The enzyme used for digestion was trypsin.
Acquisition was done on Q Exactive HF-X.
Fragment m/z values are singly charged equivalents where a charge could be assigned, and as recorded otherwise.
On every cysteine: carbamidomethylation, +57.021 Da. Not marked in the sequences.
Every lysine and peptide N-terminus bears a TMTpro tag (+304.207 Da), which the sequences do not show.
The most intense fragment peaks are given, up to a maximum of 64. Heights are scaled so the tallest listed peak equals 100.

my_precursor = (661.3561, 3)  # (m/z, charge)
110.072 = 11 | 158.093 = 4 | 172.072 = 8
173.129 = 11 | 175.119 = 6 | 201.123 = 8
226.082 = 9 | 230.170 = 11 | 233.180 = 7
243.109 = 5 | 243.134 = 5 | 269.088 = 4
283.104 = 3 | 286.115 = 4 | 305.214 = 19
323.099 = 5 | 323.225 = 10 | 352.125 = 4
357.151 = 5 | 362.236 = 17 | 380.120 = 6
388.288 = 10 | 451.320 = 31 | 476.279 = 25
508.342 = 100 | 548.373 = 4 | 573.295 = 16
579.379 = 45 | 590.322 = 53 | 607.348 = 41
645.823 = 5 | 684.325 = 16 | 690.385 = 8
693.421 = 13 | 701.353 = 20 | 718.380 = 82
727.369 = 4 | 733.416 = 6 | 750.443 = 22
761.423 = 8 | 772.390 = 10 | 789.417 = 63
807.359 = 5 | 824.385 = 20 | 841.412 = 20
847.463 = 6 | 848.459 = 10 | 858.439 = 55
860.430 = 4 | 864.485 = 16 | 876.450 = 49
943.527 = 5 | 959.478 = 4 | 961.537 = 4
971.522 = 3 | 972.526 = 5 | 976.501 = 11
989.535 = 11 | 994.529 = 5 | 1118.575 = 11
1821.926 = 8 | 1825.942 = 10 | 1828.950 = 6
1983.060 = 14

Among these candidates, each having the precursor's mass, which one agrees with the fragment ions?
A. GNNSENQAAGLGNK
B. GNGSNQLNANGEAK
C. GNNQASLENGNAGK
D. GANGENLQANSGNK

C, GNNQASLENGNAGK.

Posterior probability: 99%
Annotation: 451.320 y1 | 508.342 y2 | 579.379 y3 | 693.421 y4 | 750.443 y5 | 864.485 y6 | 362.236 b1 | 476.279 b2 | 590.322 b3 | 718.380 b4 | 789.417 b5 | 876.450 b6 | 989.535 b7 | 1118.575 b8 | 733.416 y5-NH3 | 847.463 y6-NH3 | 976.501 y7-NH3 | 573.295 b3-NH3 | 701.353 b4-NH3 | 772.390 b5-NH3 | 858.439 b6-H2O | 971.522 b7-H2O | 690.385 a4 | 761.423 a5 | 848.459 a6 | 961.537 a7 | 172.072 int(NG) | 173.129 int(SL-CO) | 201.123 int(SL) | 243.109 int(NQ) | 243.134 int(LE) | 286.115 int(NGN) | 357.151 int(NNQ) | 305.214 cleaved tag